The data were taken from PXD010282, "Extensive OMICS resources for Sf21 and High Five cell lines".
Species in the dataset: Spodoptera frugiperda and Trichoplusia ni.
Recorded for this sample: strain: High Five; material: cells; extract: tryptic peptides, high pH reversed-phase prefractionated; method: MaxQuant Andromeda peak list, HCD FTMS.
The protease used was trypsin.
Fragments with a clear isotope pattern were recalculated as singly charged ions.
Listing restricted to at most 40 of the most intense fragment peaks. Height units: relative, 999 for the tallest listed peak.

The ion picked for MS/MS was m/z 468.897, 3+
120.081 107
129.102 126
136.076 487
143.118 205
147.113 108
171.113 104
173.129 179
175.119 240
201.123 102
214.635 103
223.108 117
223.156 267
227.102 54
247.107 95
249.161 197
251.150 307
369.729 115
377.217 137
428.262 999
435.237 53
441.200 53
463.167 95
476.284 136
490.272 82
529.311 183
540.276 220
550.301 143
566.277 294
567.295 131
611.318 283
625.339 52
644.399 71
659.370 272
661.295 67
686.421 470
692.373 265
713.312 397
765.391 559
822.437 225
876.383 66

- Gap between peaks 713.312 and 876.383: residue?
  The step is 163.071; tyrosine (Y) has residue mass 163.063 and matches it.

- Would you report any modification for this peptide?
  Yes, the following: oxidation on M6.

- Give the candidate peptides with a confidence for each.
  HLPSMM[Oxidation]YTPVGR 0.95

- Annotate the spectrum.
  m/z 175.119: y1 +R
m/z 428.262: y4 +PVG
m/z 214.635: y4 2+
m/z 529.311: y5 +T
m/z 692.373: y6 +Y
m/z 251.150: b2 +HL
m/z 435.237: b4 +PS
m/z 566.277: b5 +M
m/z 713.312: b6 +M[Oxidation]
m/z 876.383: b7 +Y
m/z 223.156: a2
m/z 463.167: internal PSMM[Oxidation]
m/z 136.076: immonium Y